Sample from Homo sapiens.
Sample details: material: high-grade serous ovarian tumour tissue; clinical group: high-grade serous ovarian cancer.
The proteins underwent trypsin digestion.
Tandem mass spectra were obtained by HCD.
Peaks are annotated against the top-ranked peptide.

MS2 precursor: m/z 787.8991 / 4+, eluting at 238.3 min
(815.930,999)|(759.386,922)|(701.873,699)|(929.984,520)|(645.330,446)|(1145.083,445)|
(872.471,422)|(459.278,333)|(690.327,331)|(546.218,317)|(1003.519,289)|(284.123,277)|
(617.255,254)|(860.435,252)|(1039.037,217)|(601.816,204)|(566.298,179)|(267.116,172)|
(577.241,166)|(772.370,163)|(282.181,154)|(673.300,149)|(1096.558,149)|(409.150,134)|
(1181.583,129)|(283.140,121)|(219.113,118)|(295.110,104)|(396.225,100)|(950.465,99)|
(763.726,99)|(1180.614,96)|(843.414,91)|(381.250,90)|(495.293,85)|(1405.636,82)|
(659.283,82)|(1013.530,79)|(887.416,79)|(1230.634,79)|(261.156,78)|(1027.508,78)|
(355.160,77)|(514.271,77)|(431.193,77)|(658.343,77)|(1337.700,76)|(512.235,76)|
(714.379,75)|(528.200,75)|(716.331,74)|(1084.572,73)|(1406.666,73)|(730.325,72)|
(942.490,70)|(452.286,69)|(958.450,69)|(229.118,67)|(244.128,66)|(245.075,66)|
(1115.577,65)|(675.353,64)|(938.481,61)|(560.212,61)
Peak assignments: 459.278 [y3] | 675.353 [y5] | 566.298 [y10^2] | 601.816 [y11^2] | 645.330 [y12^2] | 701.873 [y13^2] | 759.386 [y14^2] | 815.930 [y15^2] | 872.471 [y16^2] | 929.984 [y17^2] | 1003.519 [y18^2] | 1039.037 [y19^2] | 1096.558 [y20^2] | 1145.083 [y21^2] | 763.726 [y21^3] | 295.110 [b2] | 409.150 [b3] | 577.241 [b5] | 690.327 [b6] | 860.435 [b8] | 1405.636 [b13] | 560.212 [b5-17] | 673.300 [b6-17] | 772.370 [b7-17] | 843.414 [b8-17] | 267.116 [a2] | 219.113 [internal AF] | 229.118 [internal DI] | 282.181 [internal PAI] | 283.140 [internal NPA] | 284.123 [internal APD] | 355.160 [internal APDA] | 381.250 [internal PAIV] | 396.225 [internal NPAI] | 431.193 [internal PDAF] | 452.286 [internal PAIVA] | 546.218 [internal PDAFD]
Sequences that fit:
1. YMNPAIVAPDAFDIIDLSAGGQLTTDQRR 99%
Modified residues: none
Elemental formula: C137H218N38O45S
Explained intensity: 80%
Bonds covered: 18 of 28
Protein match: Ras GTPase-activating-like protein IQGAP1 (IQGAP1, P46940)
Residues: 1195-1223
Observed mass: 3147.567 Da